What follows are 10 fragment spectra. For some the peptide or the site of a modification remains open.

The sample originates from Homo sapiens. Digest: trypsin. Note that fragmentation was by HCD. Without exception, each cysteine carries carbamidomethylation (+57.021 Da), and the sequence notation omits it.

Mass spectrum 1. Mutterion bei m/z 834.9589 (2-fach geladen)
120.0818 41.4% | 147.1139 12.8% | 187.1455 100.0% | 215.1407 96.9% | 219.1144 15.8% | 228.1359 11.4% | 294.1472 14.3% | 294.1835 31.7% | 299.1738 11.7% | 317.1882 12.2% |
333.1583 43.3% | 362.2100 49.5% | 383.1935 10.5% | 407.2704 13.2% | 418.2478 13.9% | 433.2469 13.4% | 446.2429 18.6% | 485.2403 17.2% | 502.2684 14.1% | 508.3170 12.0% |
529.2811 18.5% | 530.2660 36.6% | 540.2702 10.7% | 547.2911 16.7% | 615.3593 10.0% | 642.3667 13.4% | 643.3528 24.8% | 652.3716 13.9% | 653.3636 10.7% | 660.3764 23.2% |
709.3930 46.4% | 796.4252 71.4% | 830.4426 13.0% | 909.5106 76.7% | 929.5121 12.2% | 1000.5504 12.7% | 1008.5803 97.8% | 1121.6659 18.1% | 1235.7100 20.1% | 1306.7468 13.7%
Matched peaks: 147.1139 y(1) | 294.1835 y(2) | 407.2704 y(3) | 508.3170 y(4) | 652.3716 y(6) | 709.3930 y(7) | 796.4252 y(8) | 909.5106 y(9) | 1008.5803 y(10) | 1121.6659 y(11) | 1235.7100 y(12) | 1306.7468 y(13) | 215.1407 b(2) | 362.2100 b(3) | 433.2469 b(4) | 547.2911 b(5) | 660.3764 b(6) | 529.2811 b(5)-H2O | 530.2660 b(5)-NH3 | 642.3667 b(6)-H2O | 643.3528 b(6)-NH3 | 187.1455 a(2) | 219.1144 internal FA | 228.1359 internal NI | 299.1738 internal ANI | 333.1583 internal FAN | 446.2429 internal LFAN | 120.0818 immonium F
Candidate: TLFANIVLSGGSTLFK via the M+1 peak - highly likely, 90%

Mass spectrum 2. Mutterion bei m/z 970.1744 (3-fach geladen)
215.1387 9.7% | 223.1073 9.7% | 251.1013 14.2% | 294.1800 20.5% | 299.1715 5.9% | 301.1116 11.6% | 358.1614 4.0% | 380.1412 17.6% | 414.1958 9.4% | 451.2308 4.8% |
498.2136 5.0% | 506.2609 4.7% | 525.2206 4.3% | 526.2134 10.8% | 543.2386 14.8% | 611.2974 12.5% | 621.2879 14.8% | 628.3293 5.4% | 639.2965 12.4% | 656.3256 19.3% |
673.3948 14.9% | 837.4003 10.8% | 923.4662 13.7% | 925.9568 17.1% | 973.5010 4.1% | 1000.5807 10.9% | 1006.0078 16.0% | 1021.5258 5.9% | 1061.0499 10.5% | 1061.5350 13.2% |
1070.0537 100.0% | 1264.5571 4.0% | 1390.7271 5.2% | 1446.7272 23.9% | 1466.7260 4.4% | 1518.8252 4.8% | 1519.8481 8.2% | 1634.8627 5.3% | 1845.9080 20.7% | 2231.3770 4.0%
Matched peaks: 673.3948 y(6) | 1000.5807 y(9) | 1390.7271 y(12) | 1518.8252 y(13) | 1845.9080 y(16) | 923.4662 y(16)^2+ | 1021.5258 y(18)^2+ | 1070.0537 y(19)^2+ | 358.1614 b(3) | 543.2386 b(5) | 656.3256 b(6) | 1061.0499 y(19)-H2O^2+ | 1061.5350 y(19)-NH3^2+ | 525.2206 b(5)-H2O | 526.2134 b(5)-NH3 | 639.2965 b(6)-NH3 | 215.1387 a(2) | 628.3293 a(6) | 294.1800 internal PPV | 299.1715 internal ANL | 301.1116 internal DAN | 414.1958 internal DANL | 506.2609 internal PPVPD | 621.2879 internal PPVPDD
Candidate: IEDANLIPPVPDDKFQDLVDAVRAEK via the M+1 peak - highly likely, 90%

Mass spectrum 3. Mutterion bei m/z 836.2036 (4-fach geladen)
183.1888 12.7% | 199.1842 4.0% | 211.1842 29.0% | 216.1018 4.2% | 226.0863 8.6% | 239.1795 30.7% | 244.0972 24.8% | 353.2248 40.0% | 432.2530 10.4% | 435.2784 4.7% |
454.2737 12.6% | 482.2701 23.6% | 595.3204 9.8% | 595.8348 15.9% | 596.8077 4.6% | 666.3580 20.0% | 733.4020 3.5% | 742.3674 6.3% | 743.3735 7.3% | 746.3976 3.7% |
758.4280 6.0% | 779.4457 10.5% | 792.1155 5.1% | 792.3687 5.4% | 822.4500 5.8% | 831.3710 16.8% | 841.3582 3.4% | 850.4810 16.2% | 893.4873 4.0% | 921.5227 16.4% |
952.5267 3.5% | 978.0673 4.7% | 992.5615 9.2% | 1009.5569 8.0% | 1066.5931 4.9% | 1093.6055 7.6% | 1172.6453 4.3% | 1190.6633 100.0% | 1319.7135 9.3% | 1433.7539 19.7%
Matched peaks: 432.2530 y(4) | 595.3204 y(5) | 666.3580 y(6) | 779.4457 y(7) | 850.4810 y(8) | 921.5227 y(9) | 992.5615 y(10) | 1093.6055 y(11) | 1190.6633 y(12) | 595.8348 y(12)^2+ | 1319.7135 y(13) | 1433.7539 y(14) | 244.0972 b(2) | 1172.6453 y(12)-H2O | 226.0863 b(2)-H2O | 216.1018 a(2)
Candidate: [+43.0058]-Q[+0.9840]ATKDAGQISGLNVLRVINEPTAAALAYGLDK - about even, 60% / [+43.0058]-QATKDAGQISGLNVLRVINEPTAAALAYGLDK via the M+1 peak - less likely, 25%
A deamidated peptide is hard to tell from a heavier isotope of the unmodified one.

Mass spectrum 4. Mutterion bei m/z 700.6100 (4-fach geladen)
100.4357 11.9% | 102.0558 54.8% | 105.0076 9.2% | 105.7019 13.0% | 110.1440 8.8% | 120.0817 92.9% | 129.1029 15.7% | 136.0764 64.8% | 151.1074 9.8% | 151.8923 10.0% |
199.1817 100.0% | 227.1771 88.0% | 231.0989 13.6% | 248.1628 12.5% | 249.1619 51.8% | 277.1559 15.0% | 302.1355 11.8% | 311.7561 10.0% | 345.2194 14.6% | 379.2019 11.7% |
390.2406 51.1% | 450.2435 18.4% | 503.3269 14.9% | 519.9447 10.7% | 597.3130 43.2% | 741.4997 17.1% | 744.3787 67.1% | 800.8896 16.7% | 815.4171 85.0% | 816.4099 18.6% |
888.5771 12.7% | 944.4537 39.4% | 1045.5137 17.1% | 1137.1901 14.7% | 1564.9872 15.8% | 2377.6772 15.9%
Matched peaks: 248.1628 y(2) | 379.2019 y(3) | 450.2435 y(4) | 597.3130 y(5) | 744.3787 y(6) | 815.4171 y(7) | 944.4537 y(8) | 1045.5137 y(9) | 227.1771 b(2) | 390.2406 b(3) | 503.3269 b(4) | 129.1029 y(1)-H2O | 800.8896 y(15)-NH3^2+ | 199.1817 a(2) | 231.0989 internal TE | 249.1619 internal LY-CO | 277.1559 internal LY | 302.1355 internal TEA | 102.0558 immonium E | 120.0817 immonium F | 136.0764 immonium Y
Candidate: ILYLINQGEHLGTTEATEAFFAMTK via the M+1 peak - more likely than not, 80% / ILYLIN[+0.9840]QGEHLGTTEATEAFFAMTK - less likely, 5%

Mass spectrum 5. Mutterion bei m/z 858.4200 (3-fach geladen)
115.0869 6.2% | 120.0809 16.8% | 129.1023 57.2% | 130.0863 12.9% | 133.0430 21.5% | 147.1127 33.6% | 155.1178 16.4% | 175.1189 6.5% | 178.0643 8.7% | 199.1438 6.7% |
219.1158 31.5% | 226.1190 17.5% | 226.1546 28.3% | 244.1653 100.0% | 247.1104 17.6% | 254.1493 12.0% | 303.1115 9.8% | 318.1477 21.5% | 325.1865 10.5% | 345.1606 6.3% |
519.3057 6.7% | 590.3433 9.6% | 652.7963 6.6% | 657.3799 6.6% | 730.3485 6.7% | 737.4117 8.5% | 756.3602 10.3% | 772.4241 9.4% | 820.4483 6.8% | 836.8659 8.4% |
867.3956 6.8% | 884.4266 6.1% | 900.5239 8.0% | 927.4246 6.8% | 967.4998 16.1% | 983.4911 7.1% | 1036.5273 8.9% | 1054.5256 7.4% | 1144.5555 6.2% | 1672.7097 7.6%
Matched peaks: 147.1127 y(1) | 244.1653 y(2) | 772.4241 y(7) | 900.5239 y(8) | 519.3057 b(4) | 590.3433 b(5) | 737.4117 b(6) | 967.4998 b(8) | 1672.7097 b(14) | 836.8659 b(14)^2+ | 129.1023 y(1)-H2O | 130.0863 y(1)-NH3 | 226.1546 y(2)-H2O | 820.4483 b(7)-H2O | 927.4246 b(16)-H2O^2+ | 303.1115 internal AAC | 345.1606 internal ACL | 120.0809 immonium F | 133.0430 immonium C(cam)
Candidate: RYKAAFTECCQAADKAACLLPK via the M+1 peak - highly likely, 90%

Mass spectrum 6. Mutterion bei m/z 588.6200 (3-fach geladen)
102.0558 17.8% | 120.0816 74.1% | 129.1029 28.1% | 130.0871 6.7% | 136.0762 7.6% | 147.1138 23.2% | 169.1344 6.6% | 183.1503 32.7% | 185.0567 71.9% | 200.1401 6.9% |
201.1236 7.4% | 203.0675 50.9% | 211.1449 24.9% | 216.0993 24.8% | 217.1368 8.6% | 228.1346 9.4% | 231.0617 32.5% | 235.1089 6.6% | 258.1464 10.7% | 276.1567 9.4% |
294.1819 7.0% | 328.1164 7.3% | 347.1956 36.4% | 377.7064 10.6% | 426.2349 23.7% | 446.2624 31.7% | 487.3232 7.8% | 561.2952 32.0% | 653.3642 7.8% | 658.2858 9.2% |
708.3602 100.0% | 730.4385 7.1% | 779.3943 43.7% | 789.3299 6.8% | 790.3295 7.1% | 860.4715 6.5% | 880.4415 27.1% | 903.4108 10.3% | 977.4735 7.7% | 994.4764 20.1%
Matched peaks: 147.1138 y(1) | 276.1567 y(2) | 347.1956 y(3) | 446.2624 y(4) | 561.2952 y(5) | 708.3602 y(6) | 779.3943 y(7) | 880.4415 y(8) | 994.4764 y(9) | 231.0617 b(2) | 328.1164 b(3) | 129.1029 y(1)-H2O | 130.0871 y(1)-NH3 | 258.1464 y(2)-H2O | 977.4735 y(9)-NH3 | 203.0675 a(2) | 183.1503 internal PL-CO | 200.1401 internal LN-CO | 211.1449 internal PL | 216.0993 internal NT | 228.1346 internal LN | 102.0558 immonium E | 120.0816 immonium F
Candidate: DDPLTN[+0.9840]LNTAFDVAEK - highly likely, 90% / DDPLTNLN[+0.9840]TAFDVAEK - less likely, 5%
The site of the modification is ambiguous.

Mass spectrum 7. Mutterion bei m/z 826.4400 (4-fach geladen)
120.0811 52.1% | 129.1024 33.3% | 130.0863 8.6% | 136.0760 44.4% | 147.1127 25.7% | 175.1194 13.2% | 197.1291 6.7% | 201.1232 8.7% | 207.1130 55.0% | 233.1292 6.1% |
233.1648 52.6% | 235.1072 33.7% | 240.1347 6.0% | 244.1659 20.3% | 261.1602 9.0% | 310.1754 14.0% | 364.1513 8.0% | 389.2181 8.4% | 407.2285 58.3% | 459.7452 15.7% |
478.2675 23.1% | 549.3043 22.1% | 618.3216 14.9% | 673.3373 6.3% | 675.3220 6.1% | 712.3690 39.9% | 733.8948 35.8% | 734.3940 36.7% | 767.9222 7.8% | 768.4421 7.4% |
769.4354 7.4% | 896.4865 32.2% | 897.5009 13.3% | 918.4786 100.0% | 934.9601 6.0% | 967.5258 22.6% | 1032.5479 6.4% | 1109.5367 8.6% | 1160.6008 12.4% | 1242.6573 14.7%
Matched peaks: 147.1127 y(1) | 310.1754 y(2) | 407.2285 y(3) | 478.2675 y(4) | 549.3043 y(5) | 712.3690 y(6) | 896.4865 y(8) | 967.5258 y(9) | 1242.6573 y(11) | 767.9222 y(26)^4+ | 235.1072 b(2) | 364.1513 b(3) | 618.3216 b(10)^2+ | 129.1024 y(1)-H2O | 130.0863 y(1)-NH3 | 389.2181 y(3)-H2O | 918.4786 b(8)-NH3 | 459.7452 b(8)-NH3^2+ | 207.1130 a(2) | 233.1648 internal IF-CO | 240.1347 internal AAP | 261.1602 internal IF | 120.0811 immonium F | 136.0760 immonium Y
Candidate: AYEMALKKYHGWIVQ[+0.9840]KIFQAALYAAPYK - more likely than not, 70% / AYEMALKKYHGWIVQKIFQAALYAAPYK via the M+1 peak - less likely, 15%
A deamidated peptide is hard to tell from a heavier isotope of the unmodified one.

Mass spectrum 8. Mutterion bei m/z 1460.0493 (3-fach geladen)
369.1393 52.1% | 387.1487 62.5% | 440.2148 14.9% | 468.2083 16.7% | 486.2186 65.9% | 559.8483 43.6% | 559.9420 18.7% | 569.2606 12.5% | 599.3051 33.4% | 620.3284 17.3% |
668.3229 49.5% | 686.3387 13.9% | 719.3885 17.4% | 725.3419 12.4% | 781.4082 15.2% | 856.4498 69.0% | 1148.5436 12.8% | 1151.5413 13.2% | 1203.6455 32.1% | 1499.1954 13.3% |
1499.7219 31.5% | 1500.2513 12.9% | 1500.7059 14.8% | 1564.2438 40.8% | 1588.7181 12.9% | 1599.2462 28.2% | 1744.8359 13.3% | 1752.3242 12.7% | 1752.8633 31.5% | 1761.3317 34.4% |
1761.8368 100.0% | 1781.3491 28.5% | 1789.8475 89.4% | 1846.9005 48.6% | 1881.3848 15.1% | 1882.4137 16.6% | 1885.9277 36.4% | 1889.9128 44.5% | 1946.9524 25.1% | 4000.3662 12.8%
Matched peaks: 620.3284 y(6) | 719.3885 y(7) | 1203.6455 y(11) | 1885.9277 y(17) | 1148.5436 y(20)^2+ | 1499.7219 y(27)^2+ | 1564.2438 y(28)^2+ | 1846.9005 y(34)^2+ | 1946.9524 y(36)^2+ | 387.1487 b(3) | 486.2186 b(4) | 599.3051 b(5) | 686.3387 b(6) | 856.4498 b(8) | 1761.8368 b(32)^2+ | 1752.8633 y(32)-H2O^2+ | 1781.3491 y(33)-H2O^2+ | 1881.3848 y(35)-H2O^2+ | 369.1393 b(3)-H2O | 468.2083 b(4)-H2O | 668.3229 b(6)-H2O | 781.4082 b(7)-H2O
Candidate: EEQVISLGPQVAEGENVFGVCHIFASFN[+0.9840]DTFVHVTDLSGK - highly likely, 85%

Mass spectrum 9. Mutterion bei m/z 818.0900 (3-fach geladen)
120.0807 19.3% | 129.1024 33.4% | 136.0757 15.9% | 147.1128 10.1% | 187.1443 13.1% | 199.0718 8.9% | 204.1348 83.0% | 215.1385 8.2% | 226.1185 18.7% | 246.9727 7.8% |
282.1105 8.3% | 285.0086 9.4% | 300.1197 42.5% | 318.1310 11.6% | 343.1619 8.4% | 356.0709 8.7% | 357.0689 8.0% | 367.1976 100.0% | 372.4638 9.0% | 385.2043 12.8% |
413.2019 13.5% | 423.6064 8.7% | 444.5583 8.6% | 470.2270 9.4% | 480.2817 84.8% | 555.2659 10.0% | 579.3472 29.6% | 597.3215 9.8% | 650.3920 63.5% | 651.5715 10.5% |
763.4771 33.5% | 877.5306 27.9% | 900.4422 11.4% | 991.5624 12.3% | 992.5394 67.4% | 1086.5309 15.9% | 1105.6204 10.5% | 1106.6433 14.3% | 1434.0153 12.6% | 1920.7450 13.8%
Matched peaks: 147.1128 y(1) | 204.1348 y(2) | 367.1976 y(3) | 480.2817 y(4) | 579.3472 y(5) | 650.3920 y(6) | 763.4771 y(7) | 992.5394 y(9) | 1105.6204 y(10) | 318.1310 b(3) | 129.1024 y(1)-H2O | 199.0718 b(2)-H2O | 300.1197 b(3)-H2O | 413.2019 b(4)-H2O | 470.2270 b(5)-H2O | 1086.5309 b(11)-H2O | 187.1443 internal TL-CO | 215.1385 internal TL | 343.1619 internal LNN[+0.9840] | 136.0757 immonium Y
Candidate: ESTLGPDHPAVAATLNN[+0.9840]LAVLYGK - about even, 50% / ESTLGPDHPAVAATLN[+0.9840]NLAVLYGK - about even, 40%
The site of the modification is ambiguous.

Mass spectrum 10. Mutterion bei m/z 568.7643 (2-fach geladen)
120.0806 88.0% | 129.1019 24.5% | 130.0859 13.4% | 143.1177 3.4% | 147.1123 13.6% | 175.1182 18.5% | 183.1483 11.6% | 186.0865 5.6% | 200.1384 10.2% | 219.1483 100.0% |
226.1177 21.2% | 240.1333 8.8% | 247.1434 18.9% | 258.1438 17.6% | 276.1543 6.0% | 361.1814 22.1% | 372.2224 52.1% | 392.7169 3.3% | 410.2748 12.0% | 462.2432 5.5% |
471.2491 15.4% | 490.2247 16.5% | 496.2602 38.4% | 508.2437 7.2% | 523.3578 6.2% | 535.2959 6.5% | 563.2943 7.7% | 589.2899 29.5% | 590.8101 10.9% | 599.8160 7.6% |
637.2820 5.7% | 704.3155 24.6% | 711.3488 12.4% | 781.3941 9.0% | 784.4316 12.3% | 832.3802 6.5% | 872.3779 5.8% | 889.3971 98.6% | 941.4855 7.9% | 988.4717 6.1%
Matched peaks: 175.1182 y(1) | 361.1814 y(3) | 490.2247 y(4) | 589.2899 y(5) | 704.3155 y(6) | 889.3971 y(8) | 988.4717 y(9) | 247.1434 b(2) | 832.3802 b(8) | 872.3779 y(8)-NH3 | 219.1483 a(2) | 186.0865 internal GQ | 120.0806 immonium F
Candidate: FVGQDVEGER via the M+1 peak - highly likely, 90%